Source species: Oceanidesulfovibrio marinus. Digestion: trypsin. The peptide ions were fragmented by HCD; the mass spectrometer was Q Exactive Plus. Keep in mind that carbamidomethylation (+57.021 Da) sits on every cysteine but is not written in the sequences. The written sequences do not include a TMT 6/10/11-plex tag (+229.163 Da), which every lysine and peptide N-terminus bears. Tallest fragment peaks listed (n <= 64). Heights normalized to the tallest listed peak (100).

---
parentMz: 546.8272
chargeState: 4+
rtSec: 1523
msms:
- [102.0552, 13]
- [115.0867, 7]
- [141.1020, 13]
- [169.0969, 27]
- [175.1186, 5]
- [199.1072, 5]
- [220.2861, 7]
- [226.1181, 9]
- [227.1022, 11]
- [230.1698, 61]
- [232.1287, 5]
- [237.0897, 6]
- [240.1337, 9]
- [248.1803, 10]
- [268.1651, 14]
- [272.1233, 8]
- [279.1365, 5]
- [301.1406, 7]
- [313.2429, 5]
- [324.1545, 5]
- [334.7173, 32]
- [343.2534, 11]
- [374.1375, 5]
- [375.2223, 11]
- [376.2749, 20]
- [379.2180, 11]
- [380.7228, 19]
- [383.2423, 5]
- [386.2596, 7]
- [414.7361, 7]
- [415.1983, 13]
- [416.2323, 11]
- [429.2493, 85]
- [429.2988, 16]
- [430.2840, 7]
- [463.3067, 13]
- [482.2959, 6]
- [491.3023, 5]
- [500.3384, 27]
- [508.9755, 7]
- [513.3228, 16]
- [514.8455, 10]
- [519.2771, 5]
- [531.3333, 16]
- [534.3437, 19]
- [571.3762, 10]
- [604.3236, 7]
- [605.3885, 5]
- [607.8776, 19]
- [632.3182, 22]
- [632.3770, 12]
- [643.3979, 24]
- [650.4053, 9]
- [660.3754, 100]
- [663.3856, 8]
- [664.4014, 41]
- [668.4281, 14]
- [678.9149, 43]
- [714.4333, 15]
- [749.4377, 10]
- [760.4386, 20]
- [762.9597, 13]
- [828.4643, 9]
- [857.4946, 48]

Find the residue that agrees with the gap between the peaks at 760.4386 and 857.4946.
The gap is 97.0560, which matches proline (P), residue mass 97.0528.

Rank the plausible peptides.
- ISTEPAAAKPPEASK (0.99)

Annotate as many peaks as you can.
ion	m/z
y1	376.2749
y2	463.3067
y3	534.3437
y4	663.3856
y5	760.4386
y5 2+	380.7228
y6	857.4946
y6 2+	429.2493
y7 2+	607.8776
y8 2+	643.3979
y9 2+	678.9149
y10 2+	714.4333
y11 2+	762.9597
y11 3+	508.9755
b1	343.2534
b2	430.2840
b3	531.3333
b4	660.3754
b6	828.4643
b9 2+	664.4014
b3-H2O	513.3228
a4	632.3770
int. PA-CO	141.1020
int. PA	169.0969
int. EP-CO	199.1072
int. EP	227.1022
int. PAA	240.1337
int. PPE	324.1545
int. AK	429.2988
int. AAK	500.3384
int. AAAK	571.3762
int. PAAAK	668.4281
Imm-E	102.0552
whole tag	230.1698